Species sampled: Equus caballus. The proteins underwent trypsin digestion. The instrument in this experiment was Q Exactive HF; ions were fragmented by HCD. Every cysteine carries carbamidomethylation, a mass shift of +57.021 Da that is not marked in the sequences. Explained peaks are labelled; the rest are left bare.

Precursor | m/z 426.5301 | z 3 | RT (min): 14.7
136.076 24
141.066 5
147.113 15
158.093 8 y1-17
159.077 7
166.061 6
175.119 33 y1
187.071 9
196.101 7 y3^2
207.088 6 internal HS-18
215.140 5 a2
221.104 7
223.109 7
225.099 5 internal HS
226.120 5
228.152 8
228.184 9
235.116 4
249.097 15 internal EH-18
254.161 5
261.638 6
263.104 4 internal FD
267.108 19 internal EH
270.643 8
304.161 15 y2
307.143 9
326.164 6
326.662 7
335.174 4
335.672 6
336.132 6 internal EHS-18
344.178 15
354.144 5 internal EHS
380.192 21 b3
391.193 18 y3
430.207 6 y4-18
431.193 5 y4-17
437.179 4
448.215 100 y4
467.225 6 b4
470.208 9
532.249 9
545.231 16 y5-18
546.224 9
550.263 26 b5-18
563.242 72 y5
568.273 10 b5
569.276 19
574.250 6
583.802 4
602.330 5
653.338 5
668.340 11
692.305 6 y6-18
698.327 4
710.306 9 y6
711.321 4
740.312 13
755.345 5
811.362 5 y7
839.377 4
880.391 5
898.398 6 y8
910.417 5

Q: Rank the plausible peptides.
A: IEHSTFDGSER
P(correct): 99%

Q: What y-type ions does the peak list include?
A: y1, y2, y3, y4, y5, y6, y7 and y8.

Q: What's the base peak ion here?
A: Ion: y4. m/z: 448.215. Corresponds to the last 4 residues (GSER), charge 1+.